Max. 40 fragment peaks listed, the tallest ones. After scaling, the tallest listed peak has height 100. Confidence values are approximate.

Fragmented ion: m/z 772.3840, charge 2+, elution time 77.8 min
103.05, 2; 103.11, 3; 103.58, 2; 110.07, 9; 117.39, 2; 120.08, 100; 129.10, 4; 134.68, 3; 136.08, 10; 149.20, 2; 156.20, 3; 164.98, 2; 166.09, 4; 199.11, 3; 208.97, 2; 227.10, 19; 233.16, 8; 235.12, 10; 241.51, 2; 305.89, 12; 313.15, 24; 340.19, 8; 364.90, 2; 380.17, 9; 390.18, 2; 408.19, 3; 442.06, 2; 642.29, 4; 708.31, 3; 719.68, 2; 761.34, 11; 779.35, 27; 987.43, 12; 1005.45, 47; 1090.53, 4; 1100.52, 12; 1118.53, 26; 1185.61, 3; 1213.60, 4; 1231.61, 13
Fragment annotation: 120.08 [imm F], 1005.45 [b8], 779.35 [b6], 1118.53 [b9], 313.15 [y2], 227.10 [PE internal], 1231.61 [b10], 987.43 [b8-H2O], 1100.52 [b9-H2O], 761.34 [b6-H2O], 235.12 [b2], 136.08 [imm Y], 380.17 [b3-H2O], 110.07 [imm H], 340.19 [PEL internal], 166.09 [y1], 1090.53 [a9], 1213.60 [b10-H2O], 642.29 [PYFYA internal], 408.19 [PYF internal], 199.11 [PE-CO internal], 708.31 [b5], 390.18 [b6++]
Rank 1: HPYFYAPELLFF
Confidence: 0.99
Modifications: none | Precursor error: -0.8 ppm | Bonds covered: 7 of 11 | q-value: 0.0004 | From protein: Albumin (ALB, P02768) | Location: 170-181 | Taxon: Homo sapiens | Observed mass: 1542.753 Da | Specificity: one end was not made by the enzyme | Residues the ladder does not order: H1-P2, Y3-Y5, P7-E8

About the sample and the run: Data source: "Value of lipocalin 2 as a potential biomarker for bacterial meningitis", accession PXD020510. Source species: Homo sapiens. Conditions of this sample: material: cerebrospinal fluid. Enzyme used for proteolysis: trypsin. The spectra were recorded on Q Exactive HF.